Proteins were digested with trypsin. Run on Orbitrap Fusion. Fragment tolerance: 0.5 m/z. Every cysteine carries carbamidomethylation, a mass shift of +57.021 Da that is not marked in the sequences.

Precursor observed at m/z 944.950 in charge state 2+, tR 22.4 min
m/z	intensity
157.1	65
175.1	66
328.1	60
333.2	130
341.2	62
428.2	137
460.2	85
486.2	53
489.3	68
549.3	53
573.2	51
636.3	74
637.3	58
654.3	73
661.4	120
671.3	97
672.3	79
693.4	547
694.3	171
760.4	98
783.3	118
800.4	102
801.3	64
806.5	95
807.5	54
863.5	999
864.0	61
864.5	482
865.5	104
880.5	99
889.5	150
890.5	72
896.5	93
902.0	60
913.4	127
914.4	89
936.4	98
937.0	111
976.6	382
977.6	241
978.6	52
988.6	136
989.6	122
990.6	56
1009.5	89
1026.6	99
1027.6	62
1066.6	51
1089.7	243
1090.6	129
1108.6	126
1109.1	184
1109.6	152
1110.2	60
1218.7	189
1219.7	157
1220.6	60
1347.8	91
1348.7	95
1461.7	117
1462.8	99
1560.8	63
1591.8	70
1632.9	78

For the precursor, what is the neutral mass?
1887.885 Da = 2 × (m/z − 1.00728).

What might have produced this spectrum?
SPNENEELIGIGSTDSAR (almost certain)

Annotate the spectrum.
| m/z | ion |
|---|---|
| 175.1 | y1 |
| 333.2 | y3 |
| 428.2 | b4 |
| 549.3 | y5 |
| 636.3 | y6 |
| 654.3 | b6-NH3 |
| 671.3 | b6 |
| 693.4 | y7 |
| 694.3 | y7 13C |
| 783.3 | b7-NH3 |
| 800.4 | b7 |
| 801.3 | b7 13C |
| 806.5 | y8 |
| 807.5 | y8 13C |
| 863.5 | y9 |
| 896.5 | b8-NH3 |
| 913.4 | b8 |
| 914.4 | b8 13C |
| 976.6 | y10 |
| 977.6 | y10 13C |
| 1009.5 | b9-NH3 |
| 1026.6 | b9 |
| 1027.6 | b9 13C |
| 1066.6 | b10-NH3 |
| 1089.7 | y11 |
| 1090.6 | y11 13C |
| 1218.7 | y12 |
| 1219.7 | y12 13C |
| 1347.8 | y13 |
| 1348.7 | y13 13C |
| 1461.7 | y14 |
| 1462.8 | y14 13C |

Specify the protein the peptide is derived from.
Proteasome assembly chaperone family protein (Nmar_0647, A9A3B4), residues 121 to 138.

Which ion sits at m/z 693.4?
m/z 693.4 is due to y7, that is, the last 7 residues (GSTDSAR), charge 1+.

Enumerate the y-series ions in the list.
y1, y3, y5, y6, y7, y8, y9, y10, y11, y12, y13 and y14.

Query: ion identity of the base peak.
Identity of m/z 863.5: y9 - the last 9 residues (GIGSTDSAR), charge 1+.